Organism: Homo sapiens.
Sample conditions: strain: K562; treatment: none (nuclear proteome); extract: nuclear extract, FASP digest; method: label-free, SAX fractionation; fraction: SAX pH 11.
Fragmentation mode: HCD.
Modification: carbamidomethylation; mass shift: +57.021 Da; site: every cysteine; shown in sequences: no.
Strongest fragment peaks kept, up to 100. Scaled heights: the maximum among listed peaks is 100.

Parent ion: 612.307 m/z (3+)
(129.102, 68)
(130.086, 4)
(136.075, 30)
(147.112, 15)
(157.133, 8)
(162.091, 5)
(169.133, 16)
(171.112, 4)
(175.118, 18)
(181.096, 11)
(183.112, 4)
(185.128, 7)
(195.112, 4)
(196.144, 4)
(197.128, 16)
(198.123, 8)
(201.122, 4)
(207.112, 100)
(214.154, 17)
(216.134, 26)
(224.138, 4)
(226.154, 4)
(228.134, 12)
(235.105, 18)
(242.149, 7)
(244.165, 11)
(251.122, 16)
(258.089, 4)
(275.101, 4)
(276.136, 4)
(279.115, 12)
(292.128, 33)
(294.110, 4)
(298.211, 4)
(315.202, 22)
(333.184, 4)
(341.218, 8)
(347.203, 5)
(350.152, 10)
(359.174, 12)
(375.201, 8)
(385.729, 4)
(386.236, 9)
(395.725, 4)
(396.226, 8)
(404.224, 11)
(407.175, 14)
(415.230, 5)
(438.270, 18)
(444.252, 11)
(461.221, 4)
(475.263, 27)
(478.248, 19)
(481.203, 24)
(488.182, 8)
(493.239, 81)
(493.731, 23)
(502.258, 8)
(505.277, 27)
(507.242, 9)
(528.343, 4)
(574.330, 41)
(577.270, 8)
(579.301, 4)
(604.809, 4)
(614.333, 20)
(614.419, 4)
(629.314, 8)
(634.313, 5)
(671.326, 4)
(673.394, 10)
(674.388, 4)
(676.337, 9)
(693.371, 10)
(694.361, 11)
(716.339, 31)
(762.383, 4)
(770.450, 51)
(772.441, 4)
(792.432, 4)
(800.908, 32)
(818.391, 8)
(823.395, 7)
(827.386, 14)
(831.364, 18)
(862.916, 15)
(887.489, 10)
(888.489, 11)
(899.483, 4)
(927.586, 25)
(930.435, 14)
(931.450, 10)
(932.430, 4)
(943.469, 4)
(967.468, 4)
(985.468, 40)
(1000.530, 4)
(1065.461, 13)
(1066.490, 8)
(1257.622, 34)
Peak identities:
* 207.112 = a2
* 770.450 = y8
* 574.330 = y6
* 1257.622 = y12
* 292.128 = b3
* 800.908 = y16++
* 716.339 = b14++
* 475.263 = y5
* 235.105 = b2
* 175.118 = y1
* 438.270 = internal-PVVAA
* 1065.461 = b10
* 404.224 = y4
* 673.394 = y7
* 693.371 = y13++
* 488.182 = internal-PCTE
* 629.314 = y12++
* 341.218 = internal-VVAA
* 242.149 = internal-VAA
* 333.184 = y3
* 1000.530 = y10
* 385.729 = y8++
* 899.483 = y9
Shortlist:
  SFGASKPCTEPVVAASAR (confidence 99%)
Mods: only the fixed ones
Theoretical neutral mass: 1833.9043 Da
Explained intensity: 35%
Backbone bonds with an ion: 13 of 17
Species: Homo sapiens
Precursor neutral mass: 1833.899 Da